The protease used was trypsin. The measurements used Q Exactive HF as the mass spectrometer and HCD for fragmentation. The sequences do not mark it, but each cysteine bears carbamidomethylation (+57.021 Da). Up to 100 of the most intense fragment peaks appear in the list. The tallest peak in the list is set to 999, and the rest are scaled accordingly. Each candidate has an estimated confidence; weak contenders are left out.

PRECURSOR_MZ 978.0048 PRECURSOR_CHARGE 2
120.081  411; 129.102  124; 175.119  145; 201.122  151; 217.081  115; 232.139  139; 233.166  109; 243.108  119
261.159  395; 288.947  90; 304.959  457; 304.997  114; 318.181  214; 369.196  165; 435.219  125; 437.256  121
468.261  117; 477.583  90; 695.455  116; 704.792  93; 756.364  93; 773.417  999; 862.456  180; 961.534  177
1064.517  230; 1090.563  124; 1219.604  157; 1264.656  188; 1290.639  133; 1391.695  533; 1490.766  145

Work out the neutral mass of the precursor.
A neutral mass of 1953.995 Da follows from (m/z − 1.00728) × 2.

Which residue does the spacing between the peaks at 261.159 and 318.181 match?
The interval measures 57.022 and matches glycine (G), residue mass 57.021.

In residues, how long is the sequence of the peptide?
18 residues in total.

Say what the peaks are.
Imm-F: 120.081
y1: 175.119
internal-VT: 201.122
y2: 232.139
a2: 233.166
b2: 261.159
b3: 318.181
y3: 369.196
y4: 468.261
y8: 862.456
y9: 961.534
y10: 1090.563
y11: 1219.604
y12: 1290.639
y13: 1391.695
y14: 1490.766

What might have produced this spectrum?
  FLGFVTAEEVTGVHVHGR (prob. 99%)